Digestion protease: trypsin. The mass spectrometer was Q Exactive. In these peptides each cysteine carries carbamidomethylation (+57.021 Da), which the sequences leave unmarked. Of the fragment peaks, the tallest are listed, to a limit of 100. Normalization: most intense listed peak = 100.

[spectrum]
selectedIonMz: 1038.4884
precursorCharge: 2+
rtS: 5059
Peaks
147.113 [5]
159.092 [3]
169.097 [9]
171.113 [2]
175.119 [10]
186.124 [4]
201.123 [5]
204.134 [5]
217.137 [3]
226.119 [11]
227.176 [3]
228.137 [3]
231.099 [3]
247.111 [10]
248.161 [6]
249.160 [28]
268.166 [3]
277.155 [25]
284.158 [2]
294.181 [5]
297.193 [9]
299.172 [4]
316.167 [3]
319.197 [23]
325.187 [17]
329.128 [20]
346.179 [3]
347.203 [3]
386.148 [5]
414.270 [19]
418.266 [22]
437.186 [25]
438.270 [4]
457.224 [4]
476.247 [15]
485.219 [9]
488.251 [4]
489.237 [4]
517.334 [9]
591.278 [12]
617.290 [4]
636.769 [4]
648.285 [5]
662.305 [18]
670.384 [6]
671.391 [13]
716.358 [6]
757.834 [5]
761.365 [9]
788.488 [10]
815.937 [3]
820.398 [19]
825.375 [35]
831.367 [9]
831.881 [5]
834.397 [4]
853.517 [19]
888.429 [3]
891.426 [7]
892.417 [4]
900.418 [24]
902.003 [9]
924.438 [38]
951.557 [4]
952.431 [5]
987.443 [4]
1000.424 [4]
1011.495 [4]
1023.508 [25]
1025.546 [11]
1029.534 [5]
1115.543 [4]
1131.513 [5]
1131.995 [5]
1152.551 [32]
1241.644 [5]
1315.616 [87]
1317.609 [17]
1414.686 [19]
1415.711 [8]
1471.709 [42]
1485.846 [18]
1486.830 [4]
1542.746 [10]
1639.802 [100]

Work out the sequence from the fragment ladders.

From precursor m/z 1038.4884 and charge 2+, the neutral mass comes to 2074.962 Da.

y ladder as read from the C-terminus, with water plus a proton (19.018) as the base:
y1 175.119: +156.101 = R
y3 347.203: +172.084 = possibly A + T (order not shown)
y4 476.247: +129.044 = E
y5 591.278: +115.031 = D
y7 825.375: +234.097 = possibly A + Y, or F + S, or H + P (order not shown)
y9 1023.508: +198.133 = perhaps V + V
y11 1315.616: +292.108 = possibly E + Y (order not shown)
y? 1471.709: +156.093 = possibly R, or G + V (order not shown)
y? 1542.746: +71.037 = A
y? 1639.802: +97.056 = P
MH+ exceeds the last y ion by 436.17, corresponding to a stretch of undetermined residues

Starting from a proton (1.007), the b series reads from the N-terminus:
b2 277.155: +276.148 = possibly L/I + Y (order not shown)
b3 437.186: +160.031 = C(+57.02)
b? 662.305: +225.119 = possibly P + Q (order not shown)
b? 761.365: +99.060 = V
b? 924.438: +163.073 = Y
b? 1152.551: +228.113 = possibly D + L/I, or E + V, or M + P (order not shown)
b? 1414.686: +262.135 = possibly V + Y (order not shown)

The complement of y 1471.709 lies 57.04 from b 662.305: G
The complement of y 1023.508 lies 129.03 from b 924.438: E
The complement of y 1023.508 lies 99.08 from b 1152.551: V
The complement of y 825.375 lies 99.05 from b 1152.551: V
The complement of y 825.375 lies 163.08 from b 1414.686: Y
The complement of y 591.278 lies 71.01 from b 1414.686: A

Together the steps give <276.148>CPAGVYEVVYADE<172.084>R, with each open stretch written as its mass.

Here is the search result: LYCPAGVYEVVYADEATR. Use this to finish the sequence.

Gap 276.148 -> LY (276.147)
Gap 172.084 -> AT (172.085)
Peptide mass: 2074.967 Da (calculated).

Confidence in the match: 0.99
Ions assigned: 169.097 = int. PA | 175.119 = y1 | 226.119 = int. PAG | 249.160 = a2 | 277.155 = b2 | 325.187 = int. PAGV | 329.128 = int. CPA | 347.203 = y3 | 386.148 = int. CPAG | 437.186 = b3 | 476.247 = y4 | 488.251 = int. PAGVY | 591.278 = y5 | 617.290 = int. PAGVYE | 662.305 = b6 | 761.365 = b7 | 820.398 = y15²⁺ | 825.375 = y7 | 900.418 = y16²⁺ | 924.438 = b8 | 1023.508 = y9 | 1152.551 = b10 | 1315.616 = y11 | 1414.686 = b12 | 1471.709 = y13 | 1542.746 = y14 | 1639.802 = y15